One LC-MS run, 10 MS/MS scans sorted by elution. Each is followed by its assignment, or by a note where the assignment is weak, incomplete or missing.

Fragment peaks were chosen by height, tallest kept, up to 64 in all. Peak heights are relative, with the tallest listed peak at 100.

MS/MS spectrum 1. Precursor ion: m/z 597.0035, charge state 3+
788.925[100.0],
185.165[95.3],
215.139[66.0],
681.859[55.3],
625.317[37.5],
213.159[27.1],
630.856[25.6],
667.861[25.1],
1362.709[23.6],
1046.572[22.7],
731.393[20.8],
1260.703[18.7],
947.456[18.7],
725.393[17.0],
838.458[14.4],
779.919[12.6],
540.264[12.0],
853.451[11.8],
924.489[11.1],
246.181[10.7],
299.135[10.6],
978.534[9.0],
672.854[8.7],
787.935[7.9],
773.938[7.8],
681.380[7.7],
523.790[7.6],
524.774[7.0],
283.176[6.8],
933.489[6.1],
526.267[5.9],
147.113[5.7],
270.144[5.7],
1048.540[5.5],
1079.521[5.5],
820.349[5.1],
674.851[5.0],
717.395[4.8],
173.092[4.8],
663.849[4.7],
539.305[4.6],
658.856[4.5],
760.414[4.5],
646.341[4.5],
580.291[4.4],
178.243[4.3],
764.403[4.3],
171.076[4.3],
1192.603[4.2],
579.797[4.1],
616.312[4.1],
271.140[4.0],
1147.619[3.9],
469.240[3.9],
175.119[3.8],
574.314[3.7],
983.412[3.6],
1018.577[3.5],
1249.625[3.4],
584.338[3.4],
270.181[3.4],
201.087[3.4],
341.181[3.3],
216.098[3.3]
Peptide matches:
* LVGGTTPGKGGQTHLGLPV | 0.99
Calculated mass: 1787.9894 Da | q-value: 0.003 | Protein match: Succinate--CoA ligase [ADP/GDP-forming] subunit alpha, mitochondrial (SUCLG1, P53597) | Location: 82-100 | Species: Homo sapiens | Observed mass: 1787.989 Da | Peptide ends: one end was not made by the enzyme
Marked peaks: 215.139 y2+, 978.534 y10+, 1260.703 y13+, 630.856 y13++, 681.380 y14++, 760.414 y16++, 788.925 y17++, 838.458 y18++, 213.159 b2+, 270.181 b3+, 646.341 b14++, 731.393 b16++, 787.935 b17++, 779.919 y17-H2O++, 185.165 a2+, 216.098 internal GGT, 283.176 internal PGK

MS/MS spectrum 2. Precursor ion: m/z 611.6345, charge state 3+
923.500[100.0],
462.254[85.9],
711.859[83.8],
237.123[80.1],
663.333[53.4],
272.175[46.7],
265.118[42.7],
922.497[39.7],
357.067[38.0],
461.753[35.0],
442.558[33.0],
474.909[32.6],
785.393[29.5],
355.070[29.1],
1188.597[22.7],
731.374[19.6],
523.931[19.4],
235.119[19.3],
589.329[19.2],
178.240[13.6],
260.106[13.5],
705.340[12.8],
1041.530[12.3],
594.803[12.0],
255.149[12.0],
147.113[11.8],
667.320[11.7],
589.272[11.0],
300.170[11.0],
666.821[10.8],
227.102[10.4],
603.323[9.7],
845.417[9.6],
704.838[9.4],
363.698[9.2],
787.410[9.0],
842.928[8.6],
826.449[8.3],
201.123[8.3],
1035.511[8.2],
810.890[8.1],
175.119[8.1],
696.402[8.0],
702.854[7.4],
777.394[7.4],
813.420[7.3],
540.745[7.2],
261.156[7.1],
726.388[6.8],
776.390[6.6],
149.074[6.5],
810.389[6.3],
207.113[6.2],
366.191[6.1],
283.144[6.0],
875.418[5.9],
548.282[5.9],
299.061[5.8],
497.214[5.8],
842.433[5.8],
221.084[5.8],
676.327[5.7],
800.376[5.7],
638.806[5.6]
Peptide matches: unidentified
Observed mass: 1831.882 Da

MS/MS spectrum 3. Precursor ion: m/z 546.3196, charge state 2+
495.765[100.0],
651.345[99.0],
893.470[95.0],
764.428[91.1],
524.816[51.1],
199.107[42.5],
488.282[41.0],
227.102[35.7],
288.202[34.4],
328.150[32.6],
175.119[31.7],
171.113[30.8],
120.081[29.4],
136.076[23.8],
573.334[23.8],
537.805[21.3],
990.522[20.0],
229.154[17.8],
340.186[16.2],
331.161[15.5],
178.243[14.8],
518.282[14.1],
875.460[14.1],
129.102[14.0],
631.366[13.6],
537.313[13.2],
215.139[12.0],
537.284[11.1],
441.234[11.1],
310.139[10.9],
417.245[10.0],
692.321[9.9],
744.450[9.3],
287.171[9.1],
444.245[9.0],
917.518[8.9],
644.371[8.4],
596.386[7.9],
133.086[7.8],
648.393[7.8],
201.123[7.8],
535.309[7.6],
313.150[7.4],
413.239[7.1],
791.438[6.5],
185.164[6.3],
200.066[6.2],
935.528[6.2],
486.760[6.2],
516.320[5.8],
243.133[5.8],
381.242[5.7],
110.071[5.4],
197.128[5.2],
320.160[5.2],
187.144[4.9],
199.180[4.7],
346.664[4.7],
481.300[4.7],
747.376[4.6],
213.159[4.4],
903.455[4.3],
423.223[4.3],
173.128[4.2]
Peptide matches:
* [+43.0058]-SSLLLGFRR | 0.65
Observed mass: 1090.625 Da
Marked peaks: 175.119 y1+, 535.309 y4+, 648.393 y5+, 381.242 y6++, 481.300 y8++, 331.161 b3+, 444.245 b4+, 917.518 b8+, 518.282 y4-NH3+, 631.366 y5-NH3+, 744.450 y6-NH3+, 200.066 b2-H2O+, 313.150 b3-H2O+, 537.313 prec-H2O++, 537.805 prec-NH3++, 120.081 imm(F)

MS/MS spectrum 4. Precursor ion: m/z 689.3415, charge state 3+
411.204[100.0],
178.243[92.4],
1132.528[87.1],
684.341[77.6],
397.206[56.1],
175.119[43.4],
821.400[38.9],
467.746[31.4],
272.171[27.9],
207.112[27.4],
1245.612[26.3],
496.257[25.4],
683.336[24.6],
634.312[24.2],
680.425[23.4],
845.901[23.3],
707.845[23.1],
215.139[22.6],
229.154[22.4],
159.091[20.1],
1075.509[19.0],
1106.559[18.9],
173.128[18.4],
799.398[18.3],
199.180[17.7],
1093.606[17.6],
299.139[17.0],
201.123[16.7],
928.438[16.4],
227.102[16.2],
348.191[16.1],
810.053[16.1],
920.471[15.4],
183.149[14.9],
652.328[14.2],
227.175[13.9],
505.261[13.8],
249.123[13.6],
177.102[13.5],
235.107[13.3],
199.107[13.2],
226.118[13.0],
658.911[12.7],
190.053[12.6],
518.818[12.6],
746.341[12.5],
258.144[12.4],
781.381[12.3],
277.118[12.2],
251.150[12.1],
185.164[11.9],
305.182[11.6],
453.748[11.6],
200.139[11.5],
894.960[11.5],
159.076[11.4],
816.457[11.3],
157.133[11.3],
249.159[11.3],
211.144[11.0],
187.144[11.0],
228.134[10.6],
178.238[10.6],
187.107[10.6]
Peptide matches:
* [+43.0058]-GRQLADHLGFEFFEASAK | 0.35
Observed mass: 2065.003 Da
Marked peaks: 305.182 y3+, 505.261 y5+, 652.328 y6+, 799.398 y7+, 928.438 y8+, 1075.509 y9+, 1132.528 y10+, 1245.612 y11+, 684.341 b6+, 821.400 b7+, 411.204 b7++, 467.746 b8++, 496.257 b9++, 634.312 b11++, 707.845 b12++, 781.381 b13++, 845.901 b14++, 200.139 y2-H2O+, 201.123 y2-NH3+, 683.336 prec-H2O+++, 159.076 internal AS, 249.123 internal FE-CO, 251.150 internal HL, 277.118 internal FE

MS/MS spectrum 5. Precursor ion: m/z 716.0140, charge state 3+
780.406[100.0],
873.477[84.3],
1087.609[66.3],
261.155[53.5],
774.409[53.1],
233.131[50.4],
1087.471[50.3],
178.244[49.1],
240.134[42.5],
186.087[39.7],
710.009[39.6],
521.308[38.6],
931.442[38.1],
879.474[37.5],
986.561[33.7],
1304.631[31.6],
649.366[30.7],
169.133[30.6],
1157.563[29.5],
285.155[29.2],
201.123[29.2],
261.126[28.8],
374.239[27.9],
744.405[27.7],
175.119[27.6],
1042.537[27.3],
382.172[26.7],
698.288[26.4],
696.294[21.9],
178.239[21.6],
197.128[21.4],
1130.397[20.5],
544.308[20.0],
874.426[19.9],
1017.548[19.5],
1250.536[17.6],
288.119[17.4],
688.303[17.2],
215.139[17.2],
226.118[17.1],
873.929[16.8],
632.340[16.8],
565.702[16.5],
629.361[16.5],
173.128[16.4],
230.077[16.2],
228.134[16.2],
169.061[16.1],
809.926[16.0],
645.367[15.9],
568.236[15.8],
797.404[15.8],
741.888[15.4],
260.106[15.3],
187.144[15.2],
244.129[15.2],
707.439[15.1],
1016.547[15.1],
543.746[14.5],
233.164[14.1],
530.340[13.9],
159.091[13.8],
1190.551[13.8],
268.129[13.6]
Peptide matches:
* QGVN[+0.9840]NAEKFDYVMQFLNK | 0.60
* QGVNN[+0.9840]AEKFDYVMQFLNK | 0.35
The peaks do not settle the modification site.
Protein match: Glutaminase kidney isoform, mitochondrial (GLS, O94925) | Location: 347-364 | Species: Homo sapiens | Observed mass: 2145.020 Da
Marked peaks (top candidate): 261.155 y2+, 374.239 y3+, 521.308 y4+, 649.366 y5+, 780.406 y6+, 879.474 y7+, 1042.537 y8+, 1157.563 y9+, 1304.631 y10+, 873.929 y14++, 931.442 y15++, 186.087 b2+, 285.155 b3+, 244.129 y2-NH3+, 632.340 y5-NH3+, 169.061 b2-NH3+, 268.129 b3-NH3+, 382.172 b4-H2O+, 568.236 b6-NH3+, 696.294 b7-H2O+, 1087.471 b10-NH3+, 543.746 b10-H2O++, 1250.536 b11-NH3+, 710.009 prec-H2O+++, 228.134 internal LN, 230.077 internal N[+0.9840]N, 260.106 internal MQ, 874.426 y14++ iso1

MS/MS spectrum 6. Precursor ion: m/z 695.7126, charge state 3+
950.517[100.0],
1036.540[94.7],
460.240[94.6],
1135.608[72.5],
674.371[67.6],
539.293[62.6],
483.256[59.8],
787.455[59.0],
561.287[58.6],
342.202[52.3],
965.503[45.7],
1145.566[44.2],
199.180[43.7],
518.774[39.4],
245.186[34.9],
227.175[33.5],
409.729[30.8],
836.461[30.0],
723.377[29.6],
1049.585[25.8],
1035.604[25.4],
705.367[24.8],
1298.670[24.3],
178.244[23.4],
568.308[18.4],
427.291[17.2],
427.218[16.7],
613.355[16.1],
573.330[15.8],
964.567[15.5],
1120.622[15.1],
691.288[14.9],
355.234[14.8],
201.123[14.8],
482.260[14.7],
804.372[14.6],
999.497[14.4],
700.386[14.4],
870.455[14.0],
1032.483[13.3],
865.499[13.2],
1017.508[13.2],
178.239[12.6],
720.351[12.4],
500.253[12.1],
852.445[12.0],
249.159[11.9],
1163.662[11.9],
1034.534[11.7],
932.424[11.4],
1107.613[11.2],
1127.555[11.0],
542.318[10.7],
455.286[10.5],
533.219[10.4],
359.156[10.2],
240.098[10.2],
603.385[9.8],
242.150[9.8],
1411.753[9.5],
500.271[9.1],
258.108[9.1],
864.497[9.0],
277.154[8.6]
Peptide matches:
* [+43.0058]-REPLPSLEAVYLITPSEK | 0.40
Observed mass: 2084.116 Da
Marked peaks: 460.240 y4+, 561.287 y5+, 674.371 y6+, 787.455 y7+, 950.517 y8+, 1049.585 y9+, 1120.622 y10+, 539.293 b4+, 723.377 b6+, 836.461 b7+, 965.503 b8+, 483.256 b8++, 1036.540 b9+, 518.774 b9++, 1135.608 b10+, 568.308 b10++, 1298.670 b11+, 1411.753 b12+, 705.367 b6-H2O+, 409.729 b7-H2O++, 1107.613 a10+, 199.180 internal LI-CO, 201.123 internal SL, 227.175 internal LI, 249.159 internal YL-CO, 277.154 internal YL, 427.218 internal PSLE

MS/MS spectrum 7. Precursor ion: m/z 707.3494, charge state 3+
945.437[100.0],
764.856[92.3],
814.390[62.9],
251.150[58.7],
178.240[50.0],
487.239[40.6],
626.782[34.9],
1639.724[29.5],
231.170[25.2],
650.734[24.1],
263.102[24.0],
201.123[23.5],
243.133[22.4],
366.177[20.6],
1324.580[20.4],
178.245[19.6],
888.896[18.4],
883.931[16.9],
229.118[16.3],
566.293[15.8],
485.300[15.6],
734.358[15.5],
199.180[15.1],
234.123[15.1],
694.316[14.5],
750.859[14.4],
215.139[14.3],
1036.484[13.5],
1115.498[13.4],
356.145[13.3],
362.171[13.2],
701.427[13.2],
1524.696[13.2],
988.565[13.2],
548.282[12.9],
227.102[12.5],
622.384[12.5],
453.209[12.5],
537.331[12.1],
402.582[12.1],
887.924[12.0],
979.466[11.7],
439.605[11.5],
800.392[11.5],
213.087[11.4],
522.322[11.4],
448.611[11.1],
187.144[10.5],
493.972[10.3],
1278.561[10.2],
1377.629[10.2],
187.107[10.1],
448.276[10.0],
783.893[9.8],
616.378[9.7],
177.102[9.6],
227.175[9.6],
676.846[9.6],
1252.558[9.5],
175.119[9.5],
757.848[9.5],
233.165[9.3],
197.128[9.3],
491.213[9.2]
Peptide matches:
* LHDSISEEGFHYLVFDLV | 0.99
Calculated mass: 2119.0262 Da | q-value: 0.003 | Observed mass: 2119.026 Da | Peptide ends: one end was not made by the enzyme
Marked peaks: 231.170 y2+, 734.358 y12++, 251.150 b2+, 366.177 b3+, 453.209 b4+, 566.293 b5+, 1115.498 b10+, 1252.558 b11+, 626.782 b11++, 764.856 b13++, 814.390 b14++, 887.924 b15++, 945.437 b16++, 548.282 b5-H2O+, 362.171 internal VFD

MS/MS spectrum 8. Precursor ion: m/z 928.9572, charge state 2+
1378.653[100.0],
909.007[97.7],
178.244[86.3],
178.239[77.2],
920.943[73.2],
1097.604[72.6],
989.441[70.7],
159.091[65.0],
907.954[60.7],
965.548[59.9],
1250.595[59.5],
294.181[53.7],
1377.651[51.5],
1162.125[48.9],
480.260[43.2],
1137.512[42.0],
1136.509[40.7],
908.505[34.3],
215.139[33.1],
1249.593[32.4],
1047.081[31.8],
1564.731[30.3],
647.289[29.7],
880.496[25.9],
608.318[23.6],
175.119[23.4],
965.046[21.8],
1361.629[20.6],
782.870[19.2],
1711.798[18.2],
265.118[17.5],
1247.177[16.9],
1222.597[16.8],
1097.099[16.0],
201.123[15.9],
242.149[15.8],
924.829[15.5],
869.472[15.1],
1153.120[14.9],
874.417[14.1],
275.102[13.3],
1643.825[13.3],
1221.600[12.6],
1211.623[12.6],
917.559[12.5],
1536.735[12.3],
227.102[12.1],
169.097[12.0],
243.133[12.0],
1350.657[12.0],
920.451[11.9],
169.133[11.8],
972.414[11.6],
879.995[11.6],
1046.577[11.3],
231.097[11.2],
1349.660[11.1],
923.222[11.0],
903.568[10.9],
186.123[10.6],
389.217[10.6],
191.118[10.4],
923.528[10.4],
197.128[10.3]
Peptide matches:
* [+43.0058]-GRFQDNLDFIQWFK | 0.25
Observed mass: 1855.900 Da
Marked peaks: 294.181 y2+, 480.260 y3+, 608.318 y4+, 647.289 b5+, 874.417 b7+, 989.441 b8+, 1136.509 b9+, 1249.593 b10+, 1377.651 b11+, 972.414 b8-NH3+, 1221.600 a10+, 1349.660 a11+, 920.451 prec-NH3++, 389.217 internal FIQ, 159.091 imm(W), 1137.512 b9+ iso1, 1222.597 a10+ iso1, 1350.657 a11+ iso1

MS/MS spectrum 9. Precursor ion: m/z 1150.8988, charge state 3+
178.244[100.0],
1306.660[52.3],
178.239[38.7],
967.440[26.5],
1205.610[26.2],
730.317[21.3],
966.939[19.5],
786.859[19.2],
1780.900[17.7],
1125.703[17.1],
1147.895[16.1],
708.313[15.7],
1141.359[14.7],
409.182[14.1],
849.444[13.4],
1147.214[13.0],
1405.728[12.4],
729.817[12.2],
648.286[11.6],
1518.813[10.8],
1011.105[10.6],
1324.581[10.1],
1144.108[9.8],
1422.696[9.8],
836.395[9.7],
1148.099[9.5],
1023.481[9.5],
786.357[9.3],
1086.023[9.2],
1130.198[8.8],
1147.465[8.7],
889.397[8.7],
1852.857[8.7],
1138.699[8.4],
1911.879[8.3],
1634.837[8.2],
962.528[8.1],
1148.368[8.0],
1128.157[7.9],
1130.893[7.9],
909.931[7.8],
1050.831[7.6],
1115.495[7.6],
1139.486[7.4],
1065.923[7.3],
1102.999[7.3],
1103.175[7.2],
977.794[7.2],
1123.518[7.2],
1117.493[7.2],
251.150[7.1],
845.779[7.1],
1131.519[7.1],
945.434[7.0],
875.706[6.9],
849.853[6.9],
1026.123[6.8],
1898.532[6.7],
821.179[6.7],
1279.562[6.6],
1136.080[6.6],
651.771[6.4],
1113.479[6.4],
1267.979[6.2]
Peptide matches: no peptide assigned
Observed mass: 3449.675 Da

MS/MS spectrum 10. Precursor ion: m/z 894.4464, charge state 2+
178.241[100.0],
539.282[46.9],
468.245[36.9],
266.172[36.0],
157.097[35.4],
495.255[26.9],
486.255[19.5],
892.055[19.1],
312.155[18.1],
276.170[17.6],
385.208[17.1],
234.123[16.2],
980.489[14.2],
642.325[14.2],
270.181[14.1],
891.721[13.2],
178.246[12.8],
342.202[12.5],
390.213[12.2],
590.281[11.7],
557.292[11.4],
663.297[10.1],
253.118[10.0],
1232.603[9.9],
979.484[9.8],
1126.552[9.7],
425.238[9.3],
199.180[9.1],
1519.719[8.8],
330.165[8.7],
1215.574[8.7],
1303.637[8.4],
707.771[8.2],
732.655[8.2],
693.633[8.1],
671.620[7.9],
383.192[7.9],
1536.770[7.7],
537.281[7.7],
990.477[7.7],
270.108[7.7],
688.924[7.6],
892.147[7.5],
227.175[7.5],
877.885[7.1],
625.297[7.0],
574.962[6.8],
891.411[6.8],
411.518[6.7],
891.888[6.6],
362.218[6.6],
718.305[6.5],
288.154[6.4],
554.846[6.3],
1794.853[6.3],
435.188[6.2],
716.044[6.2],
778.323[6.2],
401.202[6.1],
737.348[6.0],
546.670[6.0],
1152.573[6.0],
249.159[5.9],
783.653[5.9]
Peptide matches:
* [+43.0058]-LLDTAFDLDVFKNFS | 0.90
Calculated mass: 1786.8778 Da | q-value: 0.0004 | Protein match: 2-oxoglutarate dehydrogenase complex component E1 (OGDH, Q02218) | Location: 1009-1023 | Species: Homo sapiens | Observed mass: 1786.878 Da
Marked peaks: 253.118 y2+, 495.255 y4+, 642.325 y5+, 157.097 b1+, 270.181 b2+, 385.208 b3+, 486.255 b4+, 557.292 b5+, 625.297 y5-NH3+, 468.245 b4-H2O+, 539.282 b5-H2O+, 312.155 internal LDT-H2O, 330.165 internal LDT, 390.213 internal FKN, 401.202 internal LDTA, 435.188 internal DTAF, 537.281 internal FKNF

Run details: Species: Homo sapiens. Sample conditions: material: post mortem brain cortex. Proteins were subjected to digestion with trypsin. Recorded with HCD fragmentation (instrument: Orbitrap Fusion Lumos).